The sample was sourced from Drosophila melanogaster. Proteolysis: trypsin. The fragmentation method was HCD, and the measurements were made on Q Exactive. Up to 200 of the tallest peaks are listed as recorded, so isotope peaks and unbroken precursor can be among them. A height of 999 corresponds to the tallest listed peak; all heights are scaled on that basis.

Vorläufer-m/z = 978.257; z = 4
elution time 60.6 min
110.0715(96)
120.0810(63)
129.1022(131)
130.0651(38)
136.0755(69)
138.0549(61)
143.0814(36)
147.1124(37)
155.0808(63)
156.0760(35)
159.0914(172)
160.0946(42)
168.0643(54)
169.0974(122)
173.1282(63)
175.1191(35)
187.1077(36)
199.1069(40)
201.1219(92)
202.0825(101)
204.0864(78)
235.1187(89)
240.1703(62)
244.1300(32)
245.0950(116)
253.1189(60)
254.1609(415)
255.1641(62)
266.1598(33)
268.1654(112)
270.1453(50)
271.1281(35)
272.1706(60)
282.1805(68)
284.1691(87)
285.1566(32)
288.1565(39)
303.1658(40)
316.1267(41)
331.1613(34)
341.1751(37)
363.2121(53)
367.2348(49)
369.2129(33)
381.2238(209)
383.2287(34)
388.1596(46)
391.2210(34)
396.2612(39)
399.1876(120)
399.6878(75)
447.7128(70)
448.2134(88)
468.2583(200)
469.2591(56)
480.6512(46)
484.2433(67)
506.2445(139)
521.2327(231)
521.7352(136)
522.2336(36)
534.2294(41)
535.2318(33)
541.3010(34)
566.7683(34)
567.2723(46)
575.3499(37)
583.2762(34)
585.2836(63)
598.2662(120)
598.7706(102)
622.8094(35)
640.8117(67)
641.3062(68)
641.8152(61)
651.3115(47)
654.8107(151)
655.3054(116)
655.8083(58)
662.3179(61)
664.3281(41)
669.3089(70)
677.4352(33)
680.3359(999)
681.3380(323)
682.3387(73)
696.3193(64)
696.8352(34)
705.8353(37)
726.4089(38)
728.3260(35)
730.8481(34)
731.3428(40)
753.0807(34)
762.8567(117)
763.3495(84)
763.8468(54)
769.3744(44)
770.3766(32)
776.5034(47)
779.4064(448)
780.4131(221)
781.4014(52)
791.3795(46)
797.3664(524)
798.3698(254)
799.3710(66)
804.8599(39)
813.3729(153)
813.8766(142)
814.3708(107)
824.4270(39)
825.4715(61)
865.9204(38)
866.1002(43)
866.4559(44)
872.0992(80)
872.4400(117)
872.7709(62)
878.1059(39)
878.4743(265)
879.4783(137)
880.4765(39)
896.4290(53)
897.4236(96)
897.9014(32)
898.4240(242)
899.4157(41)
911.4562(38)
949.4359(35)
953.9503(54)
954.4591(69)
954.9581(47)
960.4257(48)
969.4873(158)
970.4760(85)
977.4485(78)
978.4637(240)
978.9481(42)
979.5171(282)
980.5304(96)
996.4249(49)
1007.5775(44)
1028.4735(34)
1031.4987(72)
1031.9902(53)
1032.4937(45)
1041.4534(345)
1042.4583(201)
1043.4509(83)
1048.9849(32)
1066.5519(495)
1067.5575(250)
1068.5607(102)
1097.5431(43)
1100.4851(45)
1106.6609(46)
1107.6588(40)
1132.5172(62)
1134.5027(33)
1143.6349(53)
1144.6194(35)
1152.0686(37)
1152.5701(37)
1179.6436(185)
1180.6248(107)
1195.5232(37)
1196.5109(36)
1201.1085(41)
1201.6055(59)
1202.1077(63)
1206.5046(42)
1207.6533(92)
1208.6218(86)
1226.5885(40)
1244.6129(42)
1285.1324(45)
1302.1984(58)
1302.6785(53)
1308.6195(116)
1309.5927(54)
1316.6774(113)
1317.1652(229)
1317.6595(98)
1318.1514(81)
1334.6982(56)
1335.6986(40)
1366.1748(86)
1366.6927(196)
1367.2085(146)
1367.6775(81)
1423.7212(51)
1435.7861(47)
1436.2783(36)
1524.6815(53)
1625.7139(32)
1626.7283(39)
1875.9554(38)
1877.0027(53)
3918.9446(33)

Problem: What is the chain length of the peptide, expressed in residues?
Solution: 37 amino acid residues.

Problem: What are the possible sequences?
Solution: {"RPHDYQPM(+15.99)PGITDTPAIKPAVVSSGVISTVVPDSPHK": "99%"}

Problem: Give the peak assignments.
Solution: [(147.11, "y1"), (284.17, "y2"), (381.22, "y3"), (468.26, "y4"), (583.28, "y5"), (680.34, "y6"), (779.41, "y7"), (878.47, "y8"), (1066.55, "y10"), (1179.64, "y11"), (254.16, "b2"), (391.22, "b3"), (506.24, "b4"), (669.31, "b5"), (797.37, "b6"), (399.19, "b6++"), (447.71, "b7++"), (1041.45, "b8"), (521.23, "b8++"), (1195.52, "b10"), (598.27, "b10++"), (1308.62, "b11"), (654.81, "b11++"), (1524.68, "b13"), (762.86, "b13++"), (1625.71, "b14"), (813.37, "b14++"), (897.42, "b16++"), (953.95, "b17++"), (1201.11, "b22++"), (1244.61, "b23++"), (1316.68, "b25++"), (878.11, "b25+++"), (1366.17, "b26++"), (129.10, "y1-H2O"), (266.16, "y2-H2O"), (363.21, "y3-H2O"), (662.32, "y6-H2O"), (187.11, "b3-H2O++"), (651.31, "b5-H2O"), (696.32, "b12-H2O++"), (804.86, "b14-NH3++"), (769.37, "a6"), (155.08, "PG internal"), (169.10, "PA internal"), (173.13, "IS-CO internal"), (199.11, "TP internal"), (201.12, "IS internal"), (235.12, "PH internal"), (244.13, "SGV internal"), (245.10, "PM(+15.99) internal"), (268.17, "PGI internal"), (270.15, "TPA internal"), (282.18, "PAI internal"), (288.16, "STV internal"), (331.16, "VSSG internal"), (367.23, "PAVV internal"), (369.21, "PGIT internal"), (383.23, "TPAI internal"), (396.26, "KPAV internal"), (484.24, "PGITD internal"), (534.23, "PDSPH internal"), (541.30, "PAVVSS internal"), (585.28, "PGITDT internal"), (110.07, "Imm-H"), (136.08, "Imm-Y"), (255.16, "b2 M+1"), (399.69, "b6++ M+1"), (469.26, "y4 M+1"), (521.74, "b8++ M+1"), (522.23, "b8++ M+2"), (598.77, "b10++ M+1"), (681.34, "y6 M+1"), (682.34, "y6 M+2"), (770.38, "a6 M+1"), (780.41, "y7 M+1"), (798.37, "b6 M+1"), (799.37, "b6 M+2"), (813.88, "b14++ M+1"), (814.37, "b14++ M+2"), (879.48, "y8 M+1"), (880.48, "y8 M+2"), (954.46, "b17++ M+1"), (954.96, "b17++ M+2"), (1042.46, "b8 M+1"), (1067.56, "y10 M+1"), (1068.56, "y10 M+2"), (1201.61, "b22++ M+1"), (1202.11, "b22++ M+2"), (1626.73, "b14 M+1")]

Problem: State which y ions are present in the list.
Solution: y1, y2, y3, y4, y5, y6, y7, y8, y10 and y11.

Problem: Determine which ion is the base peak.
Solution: m/z 680.3359 is labelled y6, which refers to the last 6 residues (PDSPHK), charge 1+.

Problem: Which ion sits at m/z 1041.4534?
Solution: For m/z 1041.4534, the assignment is b8: the first 8 residues (RPHDYQPM), charge 1+.

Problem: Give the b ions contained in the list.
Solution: b2, b3, b4, b5, b6, b7, b8, b10, b11, b13, b14, b16, b17, b22, b23, b25 and b26.